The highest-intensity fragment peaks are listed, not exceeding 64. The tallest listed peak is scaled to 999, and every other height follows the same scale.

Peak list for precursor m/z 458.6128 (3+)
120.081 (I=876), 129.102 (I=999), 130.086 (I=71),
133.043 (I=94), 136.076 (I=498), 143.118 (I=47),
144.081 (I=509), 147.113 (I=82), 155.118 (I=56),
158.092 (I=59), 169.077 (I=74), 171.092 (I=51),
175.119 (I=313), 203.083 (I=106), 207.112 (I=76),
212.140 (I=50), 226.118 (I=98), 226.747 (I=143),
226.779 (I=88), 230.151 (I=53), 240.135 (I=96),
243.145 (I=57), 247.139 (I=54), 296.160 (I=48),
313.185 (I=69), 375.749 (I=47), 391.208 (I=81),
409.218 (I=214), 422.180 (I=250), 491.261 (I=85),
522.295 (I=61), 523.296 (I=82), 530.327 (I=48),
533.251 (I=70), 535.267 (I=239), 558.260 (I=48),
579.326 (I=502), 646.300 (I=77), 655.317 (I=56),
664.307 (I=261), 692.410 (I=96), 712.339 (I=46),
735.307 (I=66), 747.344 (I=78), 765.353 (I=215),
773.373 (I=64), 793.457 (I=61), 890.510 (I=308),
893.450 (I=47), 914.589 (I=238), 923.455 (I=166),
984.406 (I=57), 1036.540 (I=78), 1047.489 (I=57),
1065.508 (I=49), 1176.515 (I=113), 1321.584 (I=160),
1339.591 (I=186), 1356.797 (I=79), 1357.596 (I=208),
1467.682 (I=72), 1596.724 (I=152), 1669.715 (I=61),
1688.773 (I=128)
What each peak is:
m/z 175.119: y1 +R
m/z 409.218: y3 +AY
m/z 579.326: y5 +GI
m/z 692.410: y6 +I
m/z 793.457: y7 +T
m/z 890.510: y8 +P
m/z 158.092: y1-NH3
m/z 391.208: y3-H2O
m/z 136.076: Imm-Y
Peptide: KLNKPTIGIAYR
Probability: 0.95
Formula: C63H108N18O16
Explained intensity: 22%
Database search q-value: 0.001
Precursor neutral mass: 1372.817 Da
Order taken from the database: K1-K4, G8-I9, A10-Y11

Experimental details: Conditions of this sample: material: venom (pooled per species); extract: in-solution tryptic digest (FASP); setting: wild-caught, Amazon rainforest. Proteins were cut into peptides with trypsin. Data were collected on Orbitrap Exploris 480.